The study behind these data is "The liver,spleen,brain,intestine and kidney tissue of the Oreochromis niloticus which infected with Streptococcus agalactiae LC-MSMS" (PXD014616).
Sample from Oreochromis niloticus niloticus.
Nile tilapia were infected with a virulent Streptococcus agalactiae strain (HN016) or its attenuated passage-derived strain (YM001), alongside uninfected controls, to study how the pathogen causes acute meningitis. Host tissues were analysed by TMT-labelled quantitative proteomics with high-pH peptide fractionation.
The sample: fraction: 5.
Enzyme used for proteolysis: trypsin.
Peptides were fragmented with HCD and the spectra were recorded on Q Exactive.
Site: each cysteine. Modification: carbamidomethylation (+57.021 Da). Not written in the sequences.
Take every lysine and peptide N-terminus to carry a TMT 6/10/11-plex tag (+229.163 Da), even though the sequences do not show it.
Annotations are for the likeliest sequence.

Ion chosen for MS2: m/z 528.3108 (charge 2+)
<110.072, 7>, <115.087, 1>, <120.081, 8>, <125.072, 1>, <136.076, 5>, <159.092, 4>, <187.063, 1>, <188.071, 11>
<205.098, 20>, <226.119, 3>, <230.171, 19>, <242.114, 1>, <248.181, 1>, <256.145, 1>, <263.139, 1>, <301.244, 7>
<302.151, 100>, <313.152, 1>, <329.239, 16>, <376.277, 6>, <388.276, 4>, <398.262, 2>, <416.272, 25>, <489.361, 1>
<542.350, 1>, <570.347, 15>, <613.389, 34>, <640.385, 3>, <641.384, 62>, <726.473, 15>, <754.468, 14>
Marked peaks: y1 at 205.098; y2 at 302.151; b1 at 329.239; b2 at 416.272; b4 at 570.347; b5 at 641.384; b6 at 754.468; b2-H2O at 398.262; a1 at 301.244; a2 at 388.276; a4 at 542.350; a5 at 613.389; a6 at 726.473; internal PGA at 226.119; internal SPG at 242.114; internal SPGA at 313.152; immonium W at 159.092; whole tag at 230.171
Assignment: VSPGAIPW, 99%
PTMs: only the fixed ones
Molecular formula: C48[13C]4H79N10[15N]O12
Error: +5.3 ppm
Intensity explained: 87%
Bond coverage: 6 of 7
Specificity: one end was not made by the enzyme